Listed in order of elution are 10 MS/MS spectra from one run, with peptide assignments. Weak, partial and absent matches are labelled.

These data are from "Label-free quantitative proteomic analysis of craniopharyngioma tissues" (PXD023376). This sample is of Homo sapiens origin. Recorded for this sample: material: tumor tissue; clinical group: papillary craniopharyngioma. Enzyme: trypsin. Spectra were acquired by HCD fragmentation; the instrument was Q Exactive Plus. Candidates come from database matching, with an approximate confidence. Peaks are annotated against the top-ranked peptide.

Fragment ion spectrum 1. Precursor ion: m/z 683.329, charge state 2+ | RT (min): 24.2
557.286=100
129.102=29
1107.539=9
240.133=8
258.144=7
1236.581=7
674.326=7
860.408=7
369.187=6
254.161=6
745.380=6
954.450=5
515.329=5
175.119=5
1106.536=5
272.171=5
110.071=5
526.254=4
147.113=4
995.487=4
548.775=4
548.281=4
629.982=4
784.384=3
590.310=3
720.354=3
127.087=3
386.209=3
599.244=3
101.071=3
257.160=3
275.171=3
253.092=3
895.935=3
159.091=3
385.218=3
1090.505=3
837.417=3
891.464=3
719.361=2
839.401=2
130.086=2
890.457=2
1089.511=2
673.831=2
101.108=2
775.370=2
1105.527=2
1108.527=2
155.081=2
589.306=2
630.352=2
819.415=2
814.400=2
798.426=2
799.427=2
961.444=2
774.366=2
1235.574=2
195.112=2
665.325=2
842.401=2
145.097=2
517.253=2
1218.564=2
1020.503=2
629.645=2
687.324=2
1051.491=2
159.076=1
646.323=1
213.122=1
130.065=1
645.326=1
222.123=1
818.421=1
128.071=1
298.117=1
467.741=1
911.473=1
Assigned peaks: 110.071 = immonium H, 175.119 = y1, 253.092 = b2, 254.161 = PR internal, 369.187 = DPR internal, 385.218 = y3-NH3, 515.329 = y4, 548.281 = y9-H2O++, 548.775 = y9-NH3++, 557.286 = y9++, 599.244 = PRDDD internal, 630.352 = y5, 674.326 = parent-H2O++, 745.380 = y6, 842.401 = y7-H2O, 860.408 = y7
Best candidate: HDPRDDDLNLR
Confidence in the match: moderate, 80%
Runners-up: another sequence or form (very low, 20%)

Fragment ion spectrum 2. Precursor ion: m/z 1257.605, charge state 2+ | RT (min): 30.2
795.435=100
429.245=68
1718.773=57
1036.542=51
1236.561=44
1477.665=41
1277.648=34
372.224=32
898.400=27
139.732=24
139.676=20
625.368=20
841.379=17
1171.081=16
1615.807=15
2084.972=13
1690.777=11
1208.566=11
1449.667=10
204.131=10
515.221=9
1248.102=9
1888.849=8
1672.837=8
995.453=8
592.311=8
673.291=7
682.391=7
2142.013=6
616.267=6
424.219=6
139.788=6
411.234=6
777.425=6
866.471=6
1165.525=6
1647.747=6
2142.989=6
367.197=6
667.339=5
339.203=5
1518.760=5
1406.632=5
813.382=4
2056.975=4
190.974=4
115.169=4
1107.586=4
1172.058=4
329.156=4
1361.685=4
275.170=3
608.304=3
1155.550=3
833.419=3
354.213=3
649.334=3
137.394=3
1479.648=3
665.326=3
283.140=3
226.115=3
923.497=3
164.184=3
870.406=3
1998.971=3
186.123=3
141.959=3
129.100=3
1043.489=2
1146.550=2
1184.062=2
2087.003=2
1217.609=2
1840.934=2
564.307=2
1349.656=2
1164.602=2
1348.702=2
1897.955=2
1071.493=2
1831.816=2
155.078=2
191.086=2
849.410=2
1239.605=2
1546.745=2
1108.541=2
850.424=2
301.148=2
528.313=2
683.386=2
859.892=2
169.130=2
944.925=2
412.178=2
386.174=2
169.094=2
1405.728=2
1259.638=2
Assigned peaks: 833.419 = y7, 1236.561 = y11, 1477.665 = y14
Best candidate: KAVPM[Oxidation]APAPASPGSSNDSSARSQER
Confidence in the match: very low, 15%
Runners-up: TKC[Carbamidomethyl]FEMTIPQFQNFYRQFK at M+1 (very low, 10%); another sequence or form (moderate, 75%)
Different peptides fit this precursor.

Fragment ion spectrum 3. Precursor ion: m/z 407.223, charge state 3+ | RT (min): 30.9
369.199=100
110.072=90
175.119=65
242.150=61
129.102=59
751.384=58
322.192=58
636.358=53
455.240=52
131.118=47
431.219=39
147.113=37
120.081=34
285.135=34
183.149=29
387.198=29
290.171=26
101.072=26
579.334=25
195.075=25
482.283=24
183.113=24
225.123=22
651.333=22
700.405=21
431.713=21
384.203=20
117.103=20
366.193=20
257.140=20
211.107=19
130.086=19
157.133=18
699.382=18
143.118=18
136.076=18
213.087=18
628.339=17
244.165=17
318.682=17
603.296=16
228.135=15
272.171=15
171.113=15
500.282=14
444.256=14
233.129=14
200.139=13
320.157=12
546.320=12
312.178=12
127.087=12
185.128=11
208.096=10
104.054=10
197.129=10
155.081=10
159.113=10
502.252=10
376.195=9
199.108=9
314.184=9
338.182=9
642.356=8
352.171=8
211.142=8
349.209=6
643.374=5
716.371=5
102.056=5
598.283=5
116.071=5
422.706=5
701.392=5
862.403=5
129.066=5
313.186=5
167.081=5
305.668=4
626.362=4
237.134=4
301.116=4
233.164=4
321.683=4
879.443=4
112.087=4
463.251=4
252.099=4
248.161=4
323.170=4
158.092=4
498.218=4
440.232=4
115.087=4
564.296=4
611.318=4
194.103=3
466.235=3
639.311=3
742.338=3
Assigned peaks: 101.072 = immonium Q, 110.072 = immonium H, 112.087 = immonium R-NH3, 158.092 = y1-NH3, 175.119 = y1, 225.123 = b2-NH3, 233.129 = y4-NH3++, 242.150 = b2, 290.171 = y5++, 301.116 = QN[Deamidated]G internal, 312.178 = y2, 318.682 = y6++, 352.171 = y3-NH3, 369.199 = y3, 376.195 = y7++, 431.713 = y8-NH3++, 482.283 = y4, 579.334 = y5, 636.358 = y6, 751.384 = y7, 879.443 = y8
Best candidate: LQVQN[Deamidated]GPIGHR
Confidence in the match: very high, 99%

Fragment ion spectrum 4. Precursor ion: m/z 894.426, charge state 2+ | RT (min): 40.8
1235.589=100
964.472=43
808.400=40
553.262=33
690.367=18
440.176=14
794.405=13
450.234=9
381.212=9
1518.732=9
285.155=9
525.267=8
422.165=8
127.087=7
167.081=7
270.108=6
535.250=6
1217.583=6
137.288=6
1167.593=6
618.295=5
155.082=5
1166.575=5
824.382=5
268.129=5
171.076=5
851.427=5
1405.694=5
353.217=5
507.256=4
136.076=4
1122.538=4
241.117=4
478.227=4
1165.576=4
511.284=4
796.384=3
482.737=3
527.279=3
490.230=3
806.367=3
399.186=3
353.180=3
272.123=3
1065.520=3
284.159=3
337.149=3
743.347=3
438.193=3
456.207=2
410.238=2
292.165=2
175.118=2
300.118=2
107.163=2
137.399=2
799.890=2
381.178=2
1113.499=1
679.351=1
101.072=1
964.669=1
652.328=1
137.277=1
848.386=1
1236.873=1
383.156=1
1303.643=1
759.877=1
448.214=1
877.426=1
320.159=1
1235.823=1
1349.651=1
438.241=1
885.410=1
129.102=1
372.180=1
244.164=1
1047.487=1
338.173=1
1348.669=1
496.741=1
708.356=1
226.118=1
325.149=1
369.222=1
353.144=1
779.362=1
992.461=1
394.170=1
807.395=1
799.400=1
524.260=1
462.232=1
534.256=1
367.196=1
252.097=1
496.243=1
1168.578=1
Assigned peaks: 127.087 = GP-CO internal, 129.102 = y1-H2O, 155.082 = GP internal, 171.076 = P[Oxidation]G internal, 244.164 = y2, 252.097 = b3-H2O, 268.129 = GPP[Oxidation] internal, 270.108 = b3, 272.123 = P[Oxidation]GT internal, 284.159 = y3-NH3, 325.149 = GPP[Oxidation]G internal, 381.178 = P[Oxidation]GPP[Oxidation] internal, 381.212 = PP[Oxidation]GL internal, 383.156 = b4, 422.165 = b5-H2O, 440.176 = b5, 482.737 = y10++, 524.260 = y11-H2O++, 525.267 = a6, 527.279 = y5, 535.250 = b6-H2O, 553.262 = b6, 618.295 = y13++, 759.877 = y16++, 794.405 = y8, 796.384 = a9, 799.400 = y17-H2O++, 799.890 = y17-NH3++, 806.367 = b9-H2O, 808.400 = y17++, 824.382 = b9, 851.427 = y9, 885.410 = parent-H2O++, 964.472 = y10, 1065.520 = y11, 1122.538 = y12, 1217.583 = y13-H2O, 1235.589 = y13, 1348.669 = y14, 1405.694 = y15, 1518.732 = y16
Best candidate: DGPP[Oxidation]GLP[Oxidation]GTP[Oxidation]GPP[Oxidation]GP[Oxidation]P[Oxidation]GPK
Confidence in the match: low, 40%
Runners-up: DGPP[Oxidation]GLP[Oxidation]GTP[Oxidation]GP[Oxidation]P[Oxidation]GPP[Oxidation]GPK (very low, 25%); another sequence or form (very low, 35%)
The doubt is over which residue is modified.

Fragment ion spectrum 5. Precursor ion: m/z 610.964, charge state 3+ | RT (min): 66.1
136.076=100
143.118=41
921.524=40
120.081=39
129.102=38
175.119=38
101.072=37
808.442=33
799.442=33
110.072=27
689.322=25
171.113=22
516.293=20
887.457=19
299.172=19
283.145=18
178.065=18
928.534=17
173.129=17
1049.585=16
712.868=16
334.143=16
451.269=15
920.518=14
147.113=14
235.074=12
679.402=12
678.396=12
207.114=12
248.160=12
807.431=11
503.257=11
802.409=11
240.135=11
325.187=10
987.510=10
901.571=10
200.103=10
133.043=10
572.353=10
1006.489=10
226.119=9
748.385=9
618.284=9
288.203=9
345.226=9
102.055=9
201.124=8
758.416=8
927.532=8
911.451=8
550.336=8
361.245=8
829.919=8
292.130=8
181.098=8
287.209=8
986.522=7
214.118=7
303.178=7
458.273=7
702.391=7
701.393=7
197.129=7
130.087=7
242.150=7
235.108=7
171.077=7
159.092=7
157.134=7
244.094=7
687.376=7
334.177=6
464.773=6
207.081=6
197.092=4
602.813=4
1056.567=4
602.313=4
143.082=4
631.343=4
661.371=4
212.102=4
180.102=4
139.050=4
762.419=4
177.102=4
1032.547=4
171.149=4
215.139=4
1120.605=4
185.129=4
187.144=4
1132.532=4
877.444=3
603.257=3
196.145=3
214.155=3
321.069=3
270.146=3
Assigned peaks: 101.072 = immonium Q, 102.055 = immonium E, 133.043 = immonium C(cam), 175.119 = y1, 240.135 = b2-NH3, 303.178 = y2, 503.257 = y4, 603.257 = b5, 618.284 = y5, 689.322 = y6, 802.409 = y7
Best candidate: KQC[Carbamidomethyl]AN[Deamidated]LQNAIADAEQR
Confidence in the match: low, 60%
Runners-up: KQC[Carbamidomethyl]ANLQN[Deamidated]AIADAEQR (very low, 5%); another sequence or form (very low, 35%)
The doubt is over which residue is modified.

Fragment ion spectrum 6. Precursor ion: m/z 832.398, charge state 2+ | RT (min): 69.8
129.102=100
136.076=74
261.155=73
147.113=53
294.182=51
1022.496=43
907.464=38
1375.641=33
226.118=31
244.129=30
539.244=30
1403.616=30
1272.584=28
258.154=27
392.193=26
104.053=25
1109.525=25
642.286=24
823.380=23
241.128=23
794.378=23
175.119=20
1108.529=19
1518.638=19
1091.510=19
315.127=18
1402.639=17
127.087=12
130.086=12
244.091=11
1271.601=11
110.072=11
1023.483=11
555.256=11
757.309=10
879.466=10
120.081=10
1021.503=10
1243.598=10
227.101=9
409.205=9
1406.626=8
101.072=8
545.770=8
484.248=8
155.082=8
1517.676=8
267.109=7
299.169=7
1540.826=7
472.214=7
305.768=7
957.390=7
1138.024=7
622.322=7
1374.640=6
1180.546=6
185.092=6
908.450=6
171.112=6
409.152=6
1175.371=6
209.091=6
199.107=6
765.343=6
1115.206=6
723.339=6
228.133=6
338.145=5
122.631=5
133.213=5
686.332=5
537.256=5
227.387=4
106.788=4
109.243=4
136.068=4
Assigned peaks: 104.053 = immonium M, 120.081 = immonium F, 129.102 = y1-H2O, 130.086 = y1-NH3, 136.076 = immonium Y, 147.113 = y1, 199.107 = PE-CO internal, 209.091 = PE-H2O internal, 227.101 = PE internal, 241.128 = b2-NH3, 244.129 = y2-NH3, 258.154 = b2, 261.155 = y2, 392.193 = y3, 409.152 = YMN internal, 484.248 = b4, 539.244 = FYLN[Deamidated] internal, 555.256 = y4, 642.286 = y5, 757.309 = y6, 765.343 = PEFYLN[Deamidated] internal, 794.378 = b6, 823.380 = parent-H2O++, 879.466 = a7, 907.464 = b7, 1022.496 = b8, 1091.510 = b9-H2O, 1109.525 = b9, 1180.546 = y9, 1272.584 = b10, 1403.616 = b11, 1406.626 = y11, 1517.676 = b12
Best candidate: TRPEFYLN[Deamidated]SYMNK
Confidence in the match: high, 90%

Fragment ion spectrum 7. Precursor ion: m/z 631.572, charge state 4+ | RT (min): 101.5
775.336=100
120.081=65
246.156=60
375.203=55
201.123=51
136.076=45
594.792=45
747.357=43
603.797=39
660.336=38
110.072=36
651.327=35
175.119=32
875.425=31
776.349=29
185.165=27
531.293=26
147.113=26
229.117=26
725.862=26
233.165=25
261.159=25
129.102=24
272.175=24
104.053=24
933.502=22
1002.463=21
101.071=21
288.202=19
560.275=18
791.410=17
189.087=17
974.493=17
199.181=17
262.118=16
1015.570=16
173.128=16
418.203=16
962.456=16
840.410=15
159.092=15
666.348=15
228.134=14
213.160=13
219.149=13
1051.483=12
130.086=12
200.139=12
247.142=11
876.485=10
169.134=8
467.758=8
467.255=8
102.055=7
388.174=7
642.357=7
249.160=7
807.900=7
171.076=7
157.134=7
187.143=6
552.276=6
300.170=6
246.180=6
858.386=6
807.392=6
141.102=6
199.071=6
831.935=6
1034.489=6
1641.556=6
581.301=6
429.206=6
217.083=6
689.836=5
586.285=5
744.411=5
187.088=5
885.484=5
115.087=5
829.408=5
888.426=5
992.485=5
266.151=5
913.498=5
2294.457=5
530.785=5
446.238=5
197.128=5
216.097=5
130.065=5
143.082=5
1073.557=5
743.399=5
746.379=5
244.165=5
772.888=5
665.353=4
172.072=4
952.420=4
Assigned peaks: 101.071 = immonium Q, 102.055 = immonium E, 104.053 = immonium M, 110.072 = immonium H, 175.119 = y1, 246.156 = y2, 266.151 = y5++, 418.203 = y4, 429.206 = y8-H2O++, 531.293 = y5, 560.275 = b11++, 594.792 = b12-H2O++, 603.797 = b12++, 651.327 = b6, 660.336 = y6, 725.862 = b14++, 743.399 = y14-H2O++, 747.357 = y7, 858.386 = y8-NH3, 875.425 = y8, 974.493 = y9, 1002.463 = b10-H2O, 1073.557 = y10
Best candidate: KN[Deamidated]GNHVANSPVSIMVVQSEIGDAR
Confidence in the match: moderate, 70%
Runners-up: KNGN[Deamidated]HVANSPVSIMVVQSEIGDAR (very low, 25%)
The doubt is over which residue is modified.

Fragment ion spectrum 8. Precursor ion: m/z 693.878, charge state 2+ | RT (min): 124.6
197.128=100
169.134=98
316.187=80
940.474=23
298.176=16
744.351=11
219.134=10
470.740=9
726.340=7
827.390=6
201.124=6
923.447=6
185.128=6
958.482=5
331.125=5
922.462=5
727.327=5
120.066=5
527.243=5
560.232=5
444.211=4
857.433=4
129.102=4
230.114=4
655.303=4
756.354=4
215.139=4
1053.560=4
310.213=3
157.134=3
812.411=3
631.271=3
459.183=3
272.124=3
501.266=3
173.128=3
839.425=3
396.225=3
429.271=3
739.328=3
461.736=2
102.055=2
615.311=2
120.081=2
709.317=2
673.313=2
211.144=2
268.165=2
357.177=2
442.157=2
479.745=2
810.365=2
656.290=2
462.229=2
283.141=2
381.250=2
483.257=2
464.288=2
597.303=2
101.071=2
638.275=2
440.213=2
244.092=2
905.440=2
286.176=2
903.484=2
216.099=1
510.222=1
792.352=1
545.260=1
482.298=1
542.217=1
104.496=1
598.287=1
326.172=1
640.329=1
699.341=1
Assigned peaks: 101.071 = immonium Q, 102.055 = y1-H2O, 120.066 = y1, 157.134 = a2, 185.128 = b2, 201.124 = y2-H2O, 219.134 = y2, 268.165 = b3-H2O, 286.176 = b3, 298.176 = y3-H2O, 310.213 = IPV internal, 316.187 = y3, 331.125 = SNE internal, 357.177 = NEI internal, 396.225 = b4-H2O, 429.271 = y4, 444.211 = SNEI internal, 459.183 = QSNE internal, 483.257 = b5-H2O, 501.266 = b5, 597.303 = b6-H2O, 598.287 = b6-NH3, 615.311 = b6, 726.340 = b7-H2O, 727.327 = b7-NH3, 744.351 = b7, 839.425 = b8-H2O, 857.433 = b8, 940.474 = b9-H2O, 958.482 = b9, 1053.560 = b10-H2O
Best candidate: LATQSNEITIPVT
Confidence in the match: very high, 99%

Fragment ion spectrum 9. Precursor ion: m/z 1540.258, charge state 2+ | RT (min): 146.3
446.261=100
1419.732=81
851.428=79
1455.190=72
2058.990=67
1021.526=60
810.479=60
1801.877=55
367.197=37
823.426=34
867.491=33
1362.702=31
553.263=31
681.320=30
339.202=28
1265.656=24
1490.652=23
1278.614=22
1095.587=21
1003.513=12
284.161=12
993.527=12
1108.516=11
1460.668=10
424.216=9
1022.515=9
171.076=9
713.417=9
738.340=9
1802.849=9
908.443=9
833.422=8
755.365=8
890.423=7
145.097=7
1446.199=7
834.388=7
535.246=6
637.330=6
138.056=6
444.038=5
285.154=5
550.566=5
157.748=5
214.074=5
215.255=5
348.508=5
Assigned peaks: 171.076 = P[Oxidation]G internal, 284.161 = b3, 367.197 = P[Oxidation]GPV internal, 424.216 = P[Oxidation]GPVG internal, 553.263 = P[Oxidation]GPVGE internal, 713.417 = y7, 810.479 = y8, 823.426 = a9, 833.422 = b9-H2O, 834.388 = b9-NH3, 851.428 = b9, 867.491 = y9, 890.423 = b10-H2O, 908.443 = b10, 1003.513 = b11-H2O, 1021.526 = b11, 1095.587 = y11, 1265.656 = y13, 1278.614 = b14, 1362.702 = y14, 1419.732 = y15, 1446.199 = y31-H2O++, 1455.190 = y31++, 1801.877 = y19, 2058.990 = y22
Best candidate: GIP[Oxidation]GPVGEQGLP[Oxidation]GSP[Oxidation]GPDGPP[Oxidation]GPMGPP[Oxidation]GLP[Oxidation]GLK
Confidence in the match: very low, 35%
Runners-up: another sequence or form (moderate, 65%)

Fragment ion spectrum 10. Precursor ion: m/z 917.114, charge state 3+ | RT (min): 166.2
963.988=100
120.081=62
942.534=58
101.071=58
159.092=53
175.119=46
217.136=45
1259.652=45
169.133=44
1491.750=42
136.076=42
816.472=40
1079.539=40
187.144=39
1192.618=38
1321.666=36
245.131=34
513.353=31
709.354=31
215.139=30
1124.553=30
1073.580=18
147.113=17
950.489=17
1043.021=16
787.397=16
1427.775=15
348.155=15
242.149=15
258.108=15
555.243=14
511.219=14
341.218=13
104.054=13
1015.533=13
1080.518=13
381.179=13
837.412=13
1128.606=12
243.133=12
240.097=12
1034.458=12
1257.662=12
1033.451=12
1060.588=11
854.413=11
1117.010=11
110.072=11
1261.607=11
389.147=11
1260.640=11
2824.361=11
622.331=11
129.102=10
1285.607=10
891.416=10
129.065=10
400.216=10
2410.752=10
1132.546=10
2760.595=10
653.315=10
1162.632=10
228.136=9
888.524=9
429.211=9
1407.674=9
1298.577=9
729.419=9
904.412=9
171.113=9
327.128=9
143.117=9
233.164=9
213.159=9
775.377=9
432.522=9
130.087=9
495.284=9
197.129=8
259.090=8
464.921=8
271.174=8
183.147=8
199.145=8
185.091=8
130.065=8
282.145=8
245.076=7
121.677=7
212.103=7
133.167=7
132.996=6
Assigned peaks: 101.071 = immonium Q, 104.054 = immonium M, 136.076 = immonium Y, 159.092 = immonium W, 175.119 = y1, 217.136 = a2, 245.131 = b2, 327.128 = PNN[Deamidated] internal, 389.147 = MEQ internal, 513.353 = y4, 555.243 = PNN[Deamidated]ID internal, 729.419 = y6, 942.534 = y9, 963.988 = y17++, 1034.458 = b9, 1043.021 = y19++, 1073.580 = y10, 1124.553 = y20++, 1259.652 = y11
Best candidate: LMEQYGTPNN[Deamidated]IDIWMGGVSEPLKR
Confidence in the match: moderate, 65%
Runners-up: LMEQYGTPN[Deamidated]NIDIWMGGVSEPLKR (very low, 20%); another sequence or form (very low, 15%)
The doubt is over which residue is modified.